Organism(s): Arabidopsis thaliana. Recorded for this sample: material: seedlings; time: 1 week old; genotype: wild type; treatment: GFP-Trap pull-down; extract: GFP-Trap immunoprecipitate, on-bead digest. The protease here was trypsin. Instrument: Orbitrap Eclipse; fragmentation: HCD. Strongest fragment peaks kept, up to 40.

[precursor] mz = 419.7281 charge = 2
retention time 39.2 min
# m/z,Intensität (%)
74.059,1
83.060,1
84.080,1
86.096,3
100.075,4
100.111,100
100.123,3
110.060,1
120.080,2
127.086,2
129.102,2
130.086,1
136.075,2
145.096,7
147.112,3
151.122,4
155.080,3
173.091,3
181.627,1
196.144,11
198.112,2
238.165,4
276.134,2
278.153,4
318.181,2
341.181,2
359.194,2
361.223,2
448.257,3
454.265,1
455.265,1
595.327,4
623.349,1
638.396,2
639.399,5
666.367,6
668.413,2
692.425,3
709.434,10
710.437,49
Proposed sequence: ATAFGLMK (confident)
Formula: C38H63N9O10S
Precursor mass error: -0.3 ppm
Intensity explained: 17%
Cleavages seen: 5 of 7
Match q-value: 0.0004
Order not fixed by the main ion series: A1-T2, G5-L6
What each peak is: 74.059 = Imm-T | 84.080 = Imm-K-NH3 | 86.096 = Imm-L/I | 120.080 = Imm-F | 129.102 = y1-H2O | 130.086 = y1-NH3 | 145.096 = a2 | 147.112 = y1 | 155.080 = b2-H2O | 173.091 = b2 | 278.153 = y2 | 448.257 = y4 | 595.327 = y5 | 666.367 = y6